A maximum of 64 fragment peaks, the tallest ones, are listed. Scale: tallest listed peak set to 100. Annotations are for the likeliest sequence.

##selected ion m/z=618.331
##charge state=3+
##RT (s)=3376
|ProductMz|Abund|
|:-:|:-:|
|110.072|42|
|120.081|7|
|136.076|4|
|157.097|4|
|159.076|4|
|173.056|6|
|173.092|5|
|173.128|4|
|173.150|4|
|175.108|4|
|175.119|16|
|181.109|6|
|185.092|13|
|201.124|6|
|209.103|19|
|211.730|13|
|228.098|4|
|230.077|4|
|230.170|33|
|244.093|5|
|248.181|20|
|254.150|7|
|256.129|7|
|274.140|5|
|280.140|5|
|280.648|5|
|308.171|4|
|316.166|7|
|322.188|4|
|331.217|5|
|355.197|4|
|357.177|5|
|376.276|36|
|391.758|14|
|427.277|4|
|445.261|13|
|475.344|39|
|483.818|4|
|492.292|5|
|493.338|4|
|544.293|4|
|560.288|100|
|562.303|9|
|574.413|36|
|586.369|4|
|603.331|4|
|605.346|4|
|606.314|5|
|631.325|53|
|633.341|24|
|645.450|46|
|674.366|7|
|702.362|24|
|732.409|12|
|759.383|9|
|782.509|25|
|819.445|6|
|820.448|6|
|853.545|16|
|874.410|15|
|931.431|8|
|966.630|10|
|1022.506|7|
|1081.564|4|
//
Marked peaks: [(175.119, "y1"), (606.314, "y4"), (820.448, "y6"), (1022.506, "y8"), (562.303, "b4"), (633.341, "b5"), (732.409, "b6"), (544.293, "b4-H2O"), (605.346, "a5"), (110.072, "immonium H"), (120.081, "immonium F"), (230.170, "whole tag")]
Match: (+229.16)-SGSTAVVSDTLFFHR (confidence 99%)
PTMs: a TMT 6/10/11-plex tag on the N-terminus
Molecular formula: C80[13C]4H130N21[15N]O25
Organism: Synechococcus elongatus
Observed mass: 1851.971 Da
Likely interfering peptide: (+229.16)-TNDAAGDGTTTATVLAHAVVK(+229.16) (4+), giving y1 376.276, b2 445.261, y2 475.344, b3 560.288, y3 574.413, b4 631.325, y4 645.450, b5 702.362, b6 759.383, y5 782.509, y6 853.545, b7 874.410, b8 931.431, y7 966.630

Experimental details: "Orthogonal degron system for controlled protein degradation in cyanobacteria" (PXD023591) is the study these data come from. This sample is of Synechococcus elongatus PCC 7942 = FACHB-805 origin. Experimental condition: strain: PCC 7942; method: TMT labelling, nanoLC-MS/MS Q Exactive HF-X, HCD DDA; mixed conditions: uninduced, 2 h induced, 4 h induced degron system (3 replicates each). The proteins underwent trypsin digestion.